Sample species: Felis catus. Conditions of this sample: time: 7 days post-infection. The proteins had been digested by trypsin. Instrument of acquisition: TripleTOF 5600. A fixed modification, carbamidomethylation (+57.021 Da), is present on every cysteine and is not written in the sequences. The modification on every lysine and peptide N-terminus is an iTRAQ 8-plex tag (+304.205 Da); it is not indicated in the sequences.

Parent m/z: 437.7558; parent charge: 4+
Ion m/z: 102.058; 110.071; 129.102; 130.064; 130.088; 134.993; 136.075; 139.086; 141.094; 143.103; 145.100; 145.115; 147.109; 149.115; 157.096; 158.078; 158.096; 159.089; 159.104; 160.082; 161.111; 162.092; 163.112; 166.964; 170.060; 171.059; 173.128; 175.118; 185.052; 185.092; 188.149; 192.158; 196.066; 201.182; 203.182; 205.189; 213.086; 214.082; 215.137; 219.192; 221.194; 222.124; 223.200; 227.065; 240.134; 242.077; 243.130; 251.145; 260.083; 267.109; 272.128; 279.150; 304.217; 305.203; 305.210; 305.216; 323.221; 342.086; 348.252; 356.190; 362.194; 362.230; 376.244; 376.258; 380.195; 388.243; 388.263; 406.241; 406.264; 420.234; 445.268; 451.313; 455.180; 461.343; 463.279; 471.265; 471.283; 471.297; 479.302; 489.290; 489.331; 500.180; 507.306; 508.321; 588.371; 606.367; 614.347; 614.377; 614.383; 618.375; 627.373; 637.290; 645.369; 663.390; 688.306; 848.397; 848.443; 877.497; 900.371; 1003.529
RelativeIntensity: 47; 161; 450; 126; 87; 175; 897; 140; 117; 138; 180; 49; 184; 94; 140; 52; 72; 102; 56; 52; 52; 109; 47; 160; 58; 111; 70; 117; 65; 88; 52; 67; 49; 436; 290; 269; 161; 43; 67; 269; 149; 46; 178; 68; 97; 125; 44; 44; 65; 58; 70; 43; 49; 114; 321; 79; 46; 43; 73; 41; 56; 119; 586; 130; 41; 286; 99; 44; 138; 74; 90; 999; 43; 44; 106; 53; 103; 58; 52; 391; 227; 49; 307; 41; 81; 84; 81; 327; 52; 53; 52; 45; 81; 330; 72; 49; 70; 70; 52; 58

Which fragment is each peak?
y1 +K	451.313
y2 +Y	614.383
b1 +T	406.264
b2 +T	507.306
b3 +V	606.367
b4 +G	663.390
b6 +VD	877.497
b2-H2O	489.290
b3-H2O	588.371
b8-H2O	1003.529
imm(Y)	136.075
intact tag	305.210

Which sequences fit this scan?
TTVGVDGSLYK (prob. 99%)

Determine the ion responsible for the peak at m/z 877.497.
m/z 877.497 is due to b6, that is, the first 6 residues (TTVGVD), charge 1+.

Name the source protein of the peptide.
hexokinase (HK1, A0ABI7Y7U3), residues 547 to 557.

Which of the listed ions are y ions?
y1 and y2.

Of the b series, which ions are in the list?
b1, b2, b3, b4 and b6.